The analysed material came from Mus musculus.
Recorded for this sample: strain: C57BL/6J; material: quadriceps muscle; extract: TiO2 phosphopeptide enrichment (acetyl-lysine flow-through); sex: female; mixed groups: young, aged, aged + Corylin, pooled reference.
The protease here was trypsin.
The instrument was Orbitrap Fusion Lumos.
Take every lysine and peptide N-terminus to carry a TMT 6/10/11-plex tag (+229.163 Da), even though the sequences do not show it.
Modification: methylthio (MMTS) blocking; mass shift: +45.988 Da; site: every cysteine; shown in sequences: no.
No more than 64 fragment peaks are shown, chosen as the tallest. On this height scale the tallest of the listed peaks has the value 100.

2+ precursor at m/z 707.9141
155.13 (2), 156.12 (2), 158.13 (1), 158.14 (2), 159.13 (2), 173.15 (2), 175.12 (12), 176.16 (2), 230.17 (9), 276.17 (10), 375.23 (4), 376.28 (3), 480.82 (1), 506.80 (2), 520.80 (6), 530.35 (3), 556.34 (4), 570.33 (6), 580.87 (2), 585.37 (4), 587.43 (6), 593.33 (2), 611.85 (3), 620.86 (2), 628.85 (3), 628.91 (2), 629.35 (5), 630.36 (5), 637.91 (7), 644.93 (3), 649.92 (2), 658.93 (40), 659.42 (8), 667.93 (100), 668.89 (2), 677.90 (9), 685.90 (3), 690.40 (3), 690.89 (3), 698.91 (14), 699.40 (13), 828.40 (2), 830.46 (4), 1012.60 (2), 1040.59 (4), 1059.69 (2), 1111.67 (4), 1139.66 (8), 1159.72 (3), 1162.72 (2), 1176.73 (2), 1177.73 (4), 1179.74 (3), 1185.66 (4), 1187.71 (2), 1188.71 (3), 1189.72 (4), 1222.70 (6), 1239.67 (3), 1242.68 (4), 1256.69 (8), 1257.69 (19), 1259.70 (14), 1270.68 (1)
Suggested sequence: KY(ph)PLVTR (0.99)
Molecular formula: C57[13C]8H110N13[15N]2O17P | Monoisotopic mass: 1413.8151 Da | Error: -1.0 ppm | Matched intensity: 38% | Cleavages seen: 5 of 6 | Source protein: Glycogen debranching enzyme (Agl, F8VPN4) | Species: Mus musculus | Residues the ladder does not order: P3-L4
Annotated peaks: y1 (175.12) | y2 (276.17) | y3 (375.23) | y5 (585.37) | y6 (828.40) | b1 (587.43) | b2 (830.46) | b4 (1040.59) | b4²⁺ (520.80) | b5 (1139.66) | b5²⁺ (570.33) | b6²⁺ (620.86) | b6-H2O (1222.70) | b6-H2O²⁺ (611.85) | a4 (1012.60) | a5 (1111.67) | precursor-H3PO4²⁺ (658.93) | precursor-H2O²⁺ (698.91) | precursor-NH3²⁺ (699.40) | tag ion (230.17)